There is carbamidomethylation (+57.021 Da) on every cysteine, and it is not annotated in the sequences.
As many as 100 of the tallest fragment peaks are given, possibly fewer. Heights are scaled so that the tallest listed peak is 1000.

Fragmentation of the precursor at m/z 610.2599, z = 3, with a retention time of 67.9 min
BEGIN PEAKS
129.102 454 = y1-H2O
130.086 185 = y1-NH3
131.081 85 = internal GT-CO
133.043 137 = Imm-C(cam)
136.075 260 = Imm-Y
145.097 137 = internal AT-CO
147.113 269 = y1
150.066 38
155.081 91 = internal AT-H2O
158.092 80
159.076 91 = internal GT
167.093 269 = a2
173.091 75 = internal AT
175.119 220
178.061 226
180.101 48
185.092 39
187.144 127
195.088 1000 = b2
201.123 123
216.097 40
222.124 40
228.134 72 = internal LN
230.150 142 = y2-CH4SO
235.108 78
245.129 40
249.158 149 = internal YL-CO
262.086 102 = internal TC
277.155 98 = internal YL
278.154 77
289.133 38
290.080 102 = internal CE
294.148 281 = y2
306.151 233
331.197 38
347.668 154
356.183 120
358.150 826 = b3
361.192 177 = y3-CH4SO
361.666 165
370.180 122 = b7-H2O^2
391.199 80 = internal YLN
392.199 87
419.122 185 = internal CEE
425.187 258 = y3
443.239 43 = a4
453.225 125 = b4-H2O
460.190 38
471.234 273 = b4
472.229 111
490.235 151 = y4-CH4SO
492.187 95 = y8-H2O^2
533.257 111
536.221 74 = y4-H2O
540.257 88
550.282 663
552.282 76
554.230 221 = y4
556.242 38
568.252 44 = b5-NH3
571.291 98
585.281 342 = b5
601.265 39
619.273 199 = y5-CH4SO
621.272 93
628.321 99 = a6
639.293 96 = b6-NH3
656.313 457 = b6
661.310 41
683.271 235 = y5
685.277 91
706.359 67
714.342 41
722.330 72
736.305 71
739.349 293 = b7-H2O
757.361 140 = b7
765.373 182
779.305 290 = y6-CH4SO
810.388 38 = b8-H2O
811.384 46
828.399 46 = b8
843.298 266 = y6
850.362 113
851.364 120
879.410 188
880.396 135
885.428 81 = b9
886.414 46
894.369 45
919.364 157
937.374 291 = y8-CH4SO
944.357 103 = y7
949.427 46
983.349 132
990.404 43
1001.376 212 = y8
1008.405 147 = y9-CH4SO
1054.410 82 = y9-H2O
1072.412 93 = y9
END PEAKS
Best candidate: GHYLNATAGTCEEMM(+15.99)K
Confidence in the match: possible
Alternative assignments: GHYLNATAGTCEEM(+15.99)MK, possible
Protein match: Ribulose bisphosphate carboxylase large chain (rbcL, P27066)
Residues: 237-252
Precursor neutral mass: 1827.758 Da

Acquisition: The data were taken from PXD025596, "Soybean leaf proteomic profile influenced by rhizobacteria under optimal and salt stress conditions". organism=Glycine max. Soybean seeds were inoculated with the rhizobacteria Rhizobium sp. SL42, Hydrogenophaga sp. SL48, or both, with or without Bradyrhizobium japonicum, and grown under optimal or 150 mM NaCl conditions. Leaf proteomes were compared between inoculated and control plants to study growth promotion and salt stress responses. Cleavage enzyme: trypsin. Acquired on Q Exactive HF.